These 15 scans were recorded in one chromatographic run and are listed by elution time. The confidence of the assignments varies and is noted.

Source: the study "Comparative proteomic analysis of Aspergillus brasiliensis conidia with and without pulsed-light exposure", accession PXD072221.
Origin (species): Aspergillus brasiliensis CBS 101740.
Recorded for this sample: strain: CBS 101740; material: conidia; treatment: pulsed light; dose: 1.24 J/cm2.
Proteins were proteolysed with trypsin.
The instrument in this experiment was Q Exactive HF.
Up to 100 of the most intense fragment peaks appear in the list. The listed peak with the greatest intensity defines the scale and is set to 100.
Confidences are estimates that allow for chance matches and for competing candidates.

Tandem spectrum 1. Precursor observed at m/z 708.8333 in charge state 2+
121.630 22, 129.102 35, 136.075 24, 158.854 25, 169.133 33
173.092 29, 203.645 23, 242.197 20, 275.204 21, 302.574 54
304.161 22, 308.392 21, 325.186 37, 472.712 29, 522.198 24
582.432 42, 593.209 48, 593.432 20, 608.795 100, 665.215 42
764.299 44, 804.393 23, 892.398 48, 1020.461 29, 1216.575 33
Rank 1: AEPVQKSEDEER
Confidence: 0.90
Could also be: nothing close
Assigned peaks:
- 608.795: y10++
- 892.398: y7
- 764.299: y6
- 325.186: internal PVQ
- 1216.575: y10
- 173.092: a2
- 1020.461: y8
- 304.161: y2

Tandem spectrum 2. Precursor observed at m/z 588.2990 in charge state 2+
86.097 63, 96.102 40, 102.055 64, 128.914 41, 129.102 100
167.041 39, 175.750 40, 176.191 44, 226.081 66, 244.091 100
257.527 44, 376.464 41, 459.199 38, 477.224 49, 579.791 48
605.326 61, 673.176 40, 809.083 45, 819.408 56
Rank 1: ENLDVKDQSK
Confidence: 0.90
Could also be: nothing close
Assigned peaks:
- 129.102: y1-H2O
- 244.091: b2
- 226.081: b2-H2O
- 102.055: a1
- 86.097: imm L/I
- 605.326: y5
- 819.408: y7
- 477.224: y4
- 579.791: p-NH3++

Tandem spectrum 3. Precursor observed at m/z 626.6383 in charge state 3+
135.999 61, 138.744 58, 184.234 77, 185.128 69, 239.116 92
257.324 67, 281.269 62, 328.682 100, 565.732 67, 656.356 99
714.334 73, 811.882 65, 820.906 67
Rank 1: HTVIEGGEFHDPNNRR
Confidence: 0.60
Could also be: nothing close
Assigned peaks:
- 328.682: y5++
- 656.356: y5
- 239.116: b2
- 714.334: y12++
- 811.882: y14-NH3++

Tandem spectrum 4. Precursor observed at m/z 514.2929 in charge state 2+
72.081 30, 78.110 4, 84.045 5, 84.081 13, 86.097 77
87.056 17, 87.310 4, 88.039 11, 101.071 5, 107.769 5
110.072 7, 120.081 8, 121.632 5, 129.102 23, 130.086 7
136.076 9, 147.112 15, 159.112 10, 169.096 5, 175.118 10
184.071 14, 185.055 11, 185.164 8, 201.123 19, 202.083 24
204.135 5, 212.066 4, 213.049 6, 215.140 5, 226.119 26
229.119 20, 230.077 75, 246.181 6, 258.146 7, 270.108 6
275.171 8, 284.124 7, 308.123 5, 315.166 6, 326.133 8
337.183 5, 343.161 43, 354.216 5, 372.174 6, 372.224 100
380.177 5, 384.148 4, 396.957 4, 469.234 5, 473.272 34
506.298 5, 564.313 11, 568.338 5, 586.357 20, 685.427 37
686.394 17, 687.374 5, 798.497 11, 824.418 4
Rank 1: NDIVITPQK
Confidence: 0.99
Could also be: nothing close
Assigned peaks:
- 372.224: y3
- 86.097: imm L/I
- 230.077: b2
- 343.161: b3
- 685.427: y6
- 473.272: y4
- 72.081: imm V
- 226.119: internal PQ
- 202.083: a2
- 129.102: y1-H2O
- 229.119: internal DI
- 586.357: y5
- 201.123: internal DI-CO
- 87.056: a1
- 147.112: y1
- 84.081: imm K-NH3
- 88.039: imm D
- 326.133: b3-NH3
- 275.171: y2
- 130.086: y1-NH3
- 258.146: y2-NH3
- 315.166: a3
- 213.049: b2-NH3
- 101.071: imm Q
- 215.140: internal IT
- 84.045: imm Q-NH3
- 354.216: y3-H2O
- 212.066: b2-H2O

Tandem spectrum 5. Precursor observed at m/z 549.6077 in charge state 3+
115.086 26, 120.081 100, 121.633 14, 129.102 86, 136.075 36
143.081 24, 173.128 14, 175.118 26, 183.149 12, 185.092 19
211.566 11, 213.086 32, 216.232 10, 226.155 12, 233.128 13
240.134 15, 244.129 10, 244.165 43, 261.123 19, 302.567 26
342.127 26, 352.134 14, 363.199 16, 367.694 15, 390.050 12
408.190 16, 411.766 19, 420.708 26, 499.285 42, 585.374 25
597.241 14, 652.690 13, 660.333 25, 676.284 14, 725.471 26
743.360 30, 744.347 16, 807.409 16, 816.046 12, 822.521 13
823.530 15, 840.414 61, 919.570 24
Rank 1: AAEKPYFPDEPSAPK
Confidence: 0.90
Could also be: nothing close
Assigned peaks:
- 120.081: imm F
- 129.102: y1-H2O
- 840.414: y8
- 244.165: y2
- 499.285: y5
- 136.075: imm Y
- 213.086: internal PD
- 743.360: y7
- 420.708: y8++
- 115.086: a2
- 342.127: internal PDE
- 660.333: b6
- 143.081: b2
- 261.123: internal PY
- 185.092: internal PS
- 408.190: internal PYF
- 744.347: y13-NH3++
- 807.409: b7
- 240.134: b5-H2O++
- 233.128: internal PY-CO
- 226.155: y2-H2O
- 244.129: a3

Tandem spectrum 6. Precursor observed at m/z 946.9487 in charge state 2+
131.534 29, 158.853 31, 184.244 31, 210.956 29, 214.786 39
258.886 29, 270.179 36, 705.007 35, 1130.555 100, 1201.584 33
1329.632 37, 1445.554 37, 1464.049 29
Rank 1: SQYNAGAAPSYVHDVTGR
Confidence: 0.60
Could also be: nothing close
Assigned peaks:
- 1130.555: y10
- 1329.632: y13
- 1201.584: y11

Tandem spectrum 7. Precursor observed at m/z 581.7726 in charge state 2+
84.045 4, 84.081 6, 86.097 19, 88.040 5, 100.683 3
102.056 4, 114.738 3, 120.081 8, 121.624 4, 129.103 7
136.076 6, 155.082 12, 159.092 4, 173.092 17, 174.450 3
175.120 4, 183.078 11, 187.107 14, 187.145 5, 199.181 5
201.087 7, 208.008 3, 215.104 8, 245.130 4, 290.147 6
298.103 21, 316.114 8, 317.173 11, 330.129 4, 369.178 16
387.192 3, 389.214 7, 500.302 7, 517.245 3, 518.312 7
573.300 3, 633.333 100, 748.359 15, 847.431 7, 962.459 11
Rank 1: EADVDPFVRD
Confidence: 0.99
Could also be: nothing close
Assigned peaks:
- 633.333: y5
- 298.103: b3-H2O
- 173.092: a2
- 748.359: y6
- 187.107: internal DV-CO
- 317.173: y5++
- 183.078: b2-H2O
- 962.459: y8
- 316.114: b3
- 215.104: internal DV
- 120.081: imm F
- 389.214: y3
- 201.087: b2
- 847.431: y7
- 290.147: y2
- 88.040: imm D
- 84.045: imm E-H2O
- 102.056: a1
- 330.129: internal DVD
- 245.130: internal PF
- 517.245: y9++

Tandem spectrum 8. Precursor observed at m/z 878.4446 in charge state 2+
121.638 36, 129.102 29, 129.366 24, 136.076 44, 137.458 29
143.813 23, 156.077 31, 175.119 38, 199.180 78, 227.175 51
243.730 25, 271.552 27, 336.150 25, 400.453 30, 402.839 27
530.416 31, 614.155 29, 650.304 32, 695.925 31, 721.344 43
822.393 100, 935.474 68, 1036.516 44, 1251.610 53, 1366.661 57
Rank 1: ILYDTNTLTATSTGER
Confidence: 0.99
Could also be: nothing close
Assigned peaks:
- 822.393: y8
- 199.180: a2
- 935.474: y9
- 1251.610: y12
- 227.175: b2
- 1036.516: y10
- 136.076: imm Y
- 721.344: y7
- 175.119: y1
- 650.304: y6

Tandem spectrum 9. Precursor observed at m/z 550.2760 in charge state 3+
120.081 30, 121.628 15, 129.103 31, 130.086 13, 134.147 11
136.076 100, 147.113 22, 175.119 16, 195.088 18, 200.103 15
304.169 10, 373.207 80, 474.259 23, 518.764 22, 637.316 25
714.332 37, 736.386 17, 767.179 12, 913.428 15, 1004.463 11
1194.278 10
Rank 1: HGIWGYAQVYTPEK
Confidence: 0.99
Could also be: nothing close
Assigned peaks:
- 136.076: imm Y
- 373.207: y3
- 714.332: b6
- 129.103: y1-H2O
- 637.316: y5
- 474.259: y4
- 147.113: y1
- 195.088: b2
- 736.386: y6
- 200.103: internal AQ
- 913.428: b8
- 130.086: y1-NH3

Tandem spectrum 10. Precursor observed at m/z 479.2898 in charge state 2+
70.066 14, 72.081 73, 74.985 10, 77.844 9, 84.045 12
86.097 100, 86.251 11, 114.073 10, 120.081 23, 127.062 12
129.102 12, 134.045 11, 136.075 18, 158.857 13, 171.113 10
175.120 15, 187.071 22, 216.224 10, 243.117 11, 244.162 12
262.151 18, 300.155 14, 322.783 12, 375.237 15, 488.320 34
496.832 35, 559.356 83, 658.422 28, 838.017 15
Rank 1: EGLVALLSR
Confidence: 0.99
Could also be: nothing close
Assigned peaks:
- 86.097: imm L/I
- 559.356: y5
- 72.081: imm V
- 488.320: y4
- 658.422: y6
- 187.071: b2
- 262.151: y2
- 175.120: y1
- 375.237: y3
- 300.155: b3
- 84.045: imm E-H2O
- 171.113: internal GL

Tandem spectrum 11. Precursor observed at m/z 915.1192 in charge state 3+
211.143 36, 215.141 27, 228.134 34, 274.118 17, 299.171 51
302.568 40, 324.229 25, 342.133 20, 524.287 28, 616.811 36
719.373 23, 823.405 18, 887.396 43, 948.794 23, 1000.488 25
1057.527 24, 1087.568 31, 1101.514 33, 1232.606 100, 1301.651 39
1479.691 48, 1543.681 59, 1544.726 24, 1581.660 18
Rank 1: NLALVGQYVEIPEDTTLSM(+15.99)EYSVR
Confidence: 0.90
Could also be: nothing close
Assigned peaks:
- 1543.681: y13
- 299.171: b3
- 1479.691: y13-CH4SO
- 887.396: y7
- 228.134: b2
- 1101.514: y9
- 1087.568: b10
- 524.287: y4
- 1000.488: y8

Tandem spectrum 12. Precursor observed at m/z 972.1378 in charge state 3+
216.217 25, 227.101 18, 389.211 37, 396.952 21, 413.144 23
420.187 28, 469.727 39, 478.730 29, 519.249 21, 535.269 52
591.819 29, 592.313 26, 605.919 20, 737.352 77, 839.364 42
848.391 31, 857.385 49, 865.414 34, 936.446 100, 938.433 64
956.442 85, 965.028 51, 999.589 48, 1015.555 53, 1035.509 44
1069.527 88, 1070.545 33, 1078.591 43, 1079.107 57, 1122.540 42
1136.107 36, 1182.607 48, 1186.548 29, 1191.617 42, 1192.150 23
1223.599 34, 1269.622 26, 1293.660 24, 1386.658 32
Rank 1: HASTVEMTVLLSQMYTSVAQGYQNQK
Confidence: 0.90
Could also be: nothing close
Assigned peaks:
- 936.446: y8
- 1069.527: b10
- 956.442: b9
- 737.352: y6
- 938.433: b9-H2O
- 535.269: b10++
- 857.385: b8
- 1182.607: b11
- 1035.509: y9
- 1122.540: y10
- 839.364: b8-H2O
- 469.727: b9-H2O++
- 389.211: y3
- 1223.599: y11
- 865.414: y7
- 1386.658: y12
- 848.391: y7-NH3
- 478.730: b9++
- 591.819: b11++
- 420.187: b8-H2O++
- 1269.622: b12

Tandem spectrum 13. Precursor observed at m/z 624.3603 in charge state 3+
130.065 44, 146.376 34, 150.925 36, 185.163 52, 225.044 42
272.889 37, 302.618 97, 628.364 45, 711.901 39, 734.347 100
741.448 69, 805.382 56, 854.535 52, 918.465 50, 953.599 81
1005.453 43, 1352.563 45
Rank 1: KISLADLIVLAGC(+57.02)AAVEK
Confidence: 0.90
Could also be: nothing close
Assigned peaks:
- 734.347: y7
- 953.599: b9
- 741.448: b7
- 805.382: y8
- 854.535: b8
- 918.465: y9
- 628.364: b6

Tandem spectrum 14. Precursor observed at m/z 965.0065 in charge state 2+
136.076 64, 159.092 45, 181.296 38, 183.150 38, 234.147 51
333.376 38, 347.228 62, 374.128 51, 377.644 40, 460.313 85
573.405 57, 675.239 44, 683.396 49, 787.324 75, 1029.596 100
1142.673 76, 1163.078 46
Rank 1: NSGDWNLLNDQVLLLSK
Confidence: 0.90
Could also be: nothing close
Assigned peaks:
- 1029.596: y9
- 460.313: y4
- 1142.673: y10
- 787.324: b7
- 347.228: y3
- 573.405: y5
- 234.147: y2
- 374.128: b4
- 159.092: imm W

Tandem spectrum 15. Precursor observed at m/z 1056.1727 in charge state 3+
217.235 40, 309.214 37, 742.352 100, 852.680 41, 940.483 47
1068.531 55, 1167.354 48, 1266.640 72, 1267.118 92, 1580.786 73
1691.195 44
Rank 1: SM(+15.99)GTEISQEDLEHIQALAEQVVGFAEYR
Confidence: 0.60
Could also be: nothing close
Assigned peaks:
- 742.352: y6
- 1580.786: y14
- 1266.640: y22++
- 1068.531: y9
- 940.483: y8